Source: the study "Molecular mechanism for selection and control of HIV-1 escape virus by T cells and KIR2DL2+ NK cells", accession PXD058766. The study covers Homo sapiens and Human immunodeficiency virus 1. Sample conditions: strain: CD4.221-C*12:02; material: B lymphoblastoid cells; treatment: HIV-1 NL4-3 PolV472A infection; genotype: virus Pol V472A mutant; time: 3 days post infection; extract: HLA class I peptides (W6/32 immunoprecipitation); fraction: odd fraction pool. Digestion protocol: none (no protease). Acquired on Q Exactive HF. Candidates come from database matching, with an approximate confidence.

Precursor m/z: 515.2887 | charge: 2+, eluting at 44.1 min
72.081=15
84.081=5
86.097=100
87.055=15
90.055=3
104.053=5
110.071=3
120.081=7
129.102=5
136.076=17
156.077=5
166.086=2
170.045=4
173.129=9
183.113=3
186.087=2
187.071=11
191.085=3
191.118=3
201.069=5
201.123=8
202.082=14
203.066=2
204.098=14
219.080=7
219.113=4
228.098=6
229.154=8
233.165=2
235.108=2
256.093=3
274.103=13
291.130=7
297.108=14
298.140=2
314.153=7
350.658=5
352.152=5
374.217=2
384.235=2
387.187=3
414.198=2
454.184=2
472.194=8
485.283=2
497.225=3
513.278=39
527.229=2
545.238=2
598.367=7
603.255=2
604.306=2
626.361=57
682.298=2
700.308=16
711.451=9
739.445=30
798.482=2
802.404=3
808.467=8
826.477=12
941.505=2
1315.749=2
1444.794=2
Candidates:
  RINEILSNA, 0.99
Modifications: none
Theoretical neutral mass: 1028.5615 Da
Intensity explained: 65%
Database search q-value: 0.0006
Organism: Homo sapiens
Assignments:
- 86.097: imm(L/I)
- 87.055: imm(N)
- 90.055: y1
- 173.129: int LS-CO
- 183.113: int LS-H2O
- 186.087: y2-H2O
- 187.071: y2-NH3
- 201.123: int LS
- 202.082: int SN
- 204.098: y2
- 274.103: y3-NH3
- 291.130: y3
- 384.235: b3
- 387.187: y4-NH3
- 485.283: a4
- 513.278: b4
- 598.367: a5
- 626.361: b5
- 711.451: a6
- 739.445: b6
- 798.482: a7
- 808.467: b7-H2O
- 826.477: b7